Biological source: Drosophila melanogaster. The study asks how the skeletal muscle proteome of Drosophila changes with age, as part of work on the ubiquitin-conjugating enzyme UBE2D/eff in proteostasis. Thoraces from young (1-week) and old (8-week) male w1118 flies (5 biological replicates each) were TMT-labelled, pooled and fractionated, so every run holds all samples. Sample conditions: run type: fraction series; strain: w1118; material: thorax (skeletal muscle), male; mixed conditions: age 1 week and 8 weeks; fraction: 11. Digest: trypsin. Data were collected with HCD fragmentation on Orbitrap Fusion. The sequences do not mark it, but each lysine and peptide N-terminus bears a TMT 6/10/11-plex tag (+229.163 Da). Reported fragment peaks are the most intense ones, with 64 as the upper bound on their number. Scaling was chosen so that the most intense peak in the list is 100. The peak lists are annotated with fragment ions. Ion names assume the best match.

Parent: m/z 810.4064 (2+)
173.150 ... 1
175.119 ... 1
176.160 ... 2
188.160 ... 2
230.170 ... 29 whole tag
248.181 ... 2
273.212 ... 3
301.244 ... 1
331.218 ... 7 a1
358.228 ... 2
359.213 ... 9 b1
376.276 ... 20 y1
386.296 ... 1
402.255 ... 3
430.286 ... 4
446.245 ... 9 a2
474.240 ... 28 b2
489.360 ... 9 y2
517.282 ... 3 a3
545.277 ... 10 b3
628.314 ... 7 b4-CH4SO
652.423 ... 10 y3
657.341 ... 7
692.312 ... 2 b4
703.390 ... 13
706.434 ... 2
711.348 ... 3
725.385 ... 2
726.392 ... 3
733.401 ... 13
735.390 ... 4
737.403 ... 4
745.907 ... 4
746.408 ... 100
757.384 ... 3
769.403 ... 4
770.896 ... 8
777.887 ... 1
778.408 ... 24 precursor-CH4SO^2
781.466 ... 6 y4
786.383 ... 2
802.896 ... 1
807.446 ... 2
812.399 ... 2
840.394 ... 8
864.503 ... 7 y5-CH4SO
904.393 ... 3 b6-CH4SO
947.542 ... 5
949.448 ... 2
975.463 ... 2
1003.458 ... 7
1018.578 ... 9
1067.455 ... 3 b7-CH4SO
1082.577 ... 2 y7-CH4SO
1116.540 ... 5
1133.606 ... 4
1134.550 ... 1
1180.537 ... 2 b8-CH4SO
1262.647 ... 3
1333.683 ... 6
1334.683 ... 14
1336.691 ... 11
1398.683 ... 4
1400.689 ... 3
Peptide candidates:
1) EDAM(ox)M(ox)EYLK - 0.99
Elemental formula: C64[13C]8H116N12[15N]2O23S2 | Monoisotopic mass: 1618.7988 Da | Error: -0.4 ppm | Intensity explained: 40% | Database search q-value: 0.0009 | Neutral mass: 1618.798 Da